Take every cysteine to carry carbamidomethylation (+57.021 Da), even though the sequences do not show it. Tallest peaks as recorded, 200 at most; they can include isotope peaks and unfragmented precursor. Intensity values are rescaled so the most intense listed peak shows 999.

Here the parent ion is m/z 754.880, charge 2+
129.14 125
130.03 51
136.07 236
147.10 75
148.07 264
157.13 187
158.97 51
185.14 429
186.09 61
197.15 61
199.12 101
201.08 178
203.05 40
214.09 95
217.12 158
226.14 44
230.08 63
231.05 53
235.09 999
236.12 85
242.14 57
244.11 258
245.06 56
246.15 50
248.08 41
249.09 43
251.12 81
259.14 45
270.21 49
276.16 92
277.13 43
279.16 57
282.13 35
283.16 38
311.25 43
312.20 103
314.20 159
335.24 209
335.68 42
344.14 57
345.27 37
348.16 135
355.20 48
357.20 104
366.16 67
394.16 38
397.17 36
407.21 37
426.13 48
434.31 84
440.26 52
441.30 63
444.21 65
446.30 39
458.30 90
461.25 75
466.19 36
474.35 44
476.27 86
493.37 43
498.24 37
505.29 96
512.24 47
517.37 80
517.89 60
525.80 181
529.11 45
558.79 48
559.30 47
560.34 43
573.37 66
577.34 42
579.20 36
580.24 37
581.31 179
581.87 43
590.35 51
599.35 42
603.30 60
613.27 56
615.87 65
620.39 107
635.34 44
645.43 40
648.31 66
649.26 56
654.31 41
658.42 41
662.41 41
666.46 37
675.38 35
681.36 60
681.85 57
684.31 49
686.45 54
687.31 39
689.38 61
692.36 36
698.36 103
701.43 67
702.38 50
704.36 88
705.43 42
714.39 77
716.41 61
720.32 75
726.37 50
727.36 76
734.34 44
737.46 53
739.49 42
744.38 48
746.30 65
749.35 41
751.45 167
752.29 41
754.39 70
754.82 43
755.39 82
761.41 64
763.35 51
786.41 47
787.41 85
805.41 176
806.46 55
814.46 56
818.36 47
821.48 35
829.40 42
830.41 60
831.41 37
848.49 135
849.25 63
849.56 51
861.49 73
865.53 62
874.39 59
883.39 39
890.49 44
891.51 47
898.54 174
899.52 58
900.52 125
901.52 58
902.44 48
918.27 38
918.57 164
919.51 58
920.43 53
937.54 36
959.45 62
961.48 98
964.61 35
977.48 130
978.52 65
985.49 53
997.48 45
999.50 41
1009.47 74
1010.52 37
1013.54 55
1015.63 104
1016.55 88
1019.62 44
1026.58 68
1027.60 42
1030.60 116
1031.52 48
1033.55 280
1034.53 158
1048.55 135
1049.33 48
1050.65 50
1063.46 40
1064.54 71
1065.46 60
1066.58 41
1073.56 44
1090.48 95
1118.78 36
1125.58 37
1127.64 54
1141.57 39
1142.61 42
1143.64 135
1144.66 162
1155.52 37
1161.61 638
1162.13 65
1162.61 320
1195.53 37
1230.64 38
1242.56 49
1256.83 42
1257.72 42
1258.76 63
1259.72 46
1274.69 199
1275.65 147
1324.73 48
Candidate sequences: {"LAEFKDTIDQISE": "98%"}
Modifications: none
Formula: C66H105N15O25
Intensity explained: 34%
Cleavages seen: 9 of 12
From protein: DNA-directed RNA polymerase subunit Rpo3 (rpo3, A9A5C5)
Organism: Nitrosopumilus maritimus
Neutral mass: 1507.745 Da
Residues the ladder does not order: K5-I8
Explained peaks: 148.07 y1 | 157.13 a2 | 185.14 b2 | 217.12 y2-H2O | 235.09 y2 | 314.20 b3 | 348.16 y3 | 458.30 y4-H2O | 461.25 b4 | 476.27 y4 | 581.31 b10^2 | 698.36 y12^2 | 704.36 y6 or b6 | 787.41 b7-H2O or y7-H2O | 805.41 y7 or b7 | 900.52 b8-H2O | 918.57 b8 | 919.51 b8 M+1 | 1015.63 b9-H2O | 1033.55 b9 | 1034.53 b9 M+1 | 1048.55 y9 | 1143.64 b10-H2O | 1144.66 b10-NH3 | 1161.61 b10 | 1274.69 b11 | 1275.65 b11 M+1 | 1324.73 y11

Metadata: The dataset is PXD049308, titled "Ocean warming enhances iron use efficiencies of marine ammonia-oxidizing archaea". The specimen is from Nitrosopumilus maritimus SCM1. Conditions of this sample: strain: SCM1; material: whole cells; medium: trace metal clean medium with 1 mM ammonia. The digesting enzyme was trypsin. The instrument used was Orbitrap Fusion. Fragment m/z values are accurate only to about 0.5.